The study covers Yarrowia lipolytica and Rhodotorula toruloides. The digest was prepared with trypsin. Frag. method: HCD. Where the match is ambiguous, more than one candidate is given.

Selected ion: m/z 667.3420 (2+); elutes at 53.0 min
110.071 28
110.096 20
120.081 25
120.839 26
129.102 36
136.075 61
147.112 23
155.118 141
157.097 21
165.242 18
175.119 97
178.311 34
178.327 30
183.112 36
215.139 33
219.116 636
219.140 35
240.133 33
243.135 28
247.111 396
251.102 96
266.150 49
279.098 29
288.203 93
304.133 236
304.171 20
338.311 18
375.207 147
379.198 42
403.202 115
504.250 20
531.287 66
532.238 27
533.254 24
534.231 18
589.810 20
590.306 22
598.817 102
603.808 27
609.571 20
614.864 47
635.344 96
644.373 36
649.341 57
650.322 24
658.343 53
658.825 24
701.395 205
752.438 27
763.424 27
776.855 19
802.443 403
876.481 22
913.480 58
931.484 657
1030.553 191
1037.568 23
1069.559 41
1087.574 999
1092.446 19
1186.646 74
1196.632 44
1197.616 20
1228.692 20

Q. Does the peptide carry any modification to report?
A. Yes, the peptide has oxidation on M1.

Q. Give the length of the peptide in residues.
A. Residues: 12.

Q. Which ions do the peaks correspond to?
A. [(175.119, "y1 +R"), (288.203, "y2 +L"), (531.287, "y4 +NE"), (644.373, "y5 +L"), (701.395, "y6 +G"), (802.443, "y7 +T"), (931.484, "y8 +E"), (1030.553, "y9 +V"), (1087.574, "y10 +G"), (1186.646, "y11 +V"), (247.111, "b2 +M(ox)V"), (304.133, "b3 +G"), (403.202, "b4 +V"), (913.480, "y8-H2O"), (1069.559, "y10-H2O"), (183.112, "b2-CH4SO"), (240.133, "b3-CH4SO"), (219.116, "a2"), (375.207, "a4"), (635.344, "precursor-CH4SO++"), (658.343, "precursor-H2O++"), (658.825, "precursor-NH3++"), (129.102, "int. VG-CO"), (157.097, "int. VG"), (215.139, "int. EL-CO"), (243.135, "int. EL")]

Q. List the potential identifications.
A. {"M(ox)VGVETGLNELR": "99%"}

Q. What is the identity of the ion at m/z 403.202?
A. The m/z 403.202 peak is b4, meaning the first 4 residues (MVGV), charge 1+.

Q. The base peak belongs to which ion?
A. Ion y10 is the peak at m/z 1087.574: the last 10 residues (GVETGLNELR), charge 1+.

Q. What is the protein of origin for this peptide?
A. RHTO0S28e00892g1_1 (RHTO0S_28e00892g, A0A061BNP0, Rhodotorula toruloides), residues 744 to 755 (other genes whose proteins hold it: 2).

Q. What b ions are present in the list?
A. b2, b3 and b4.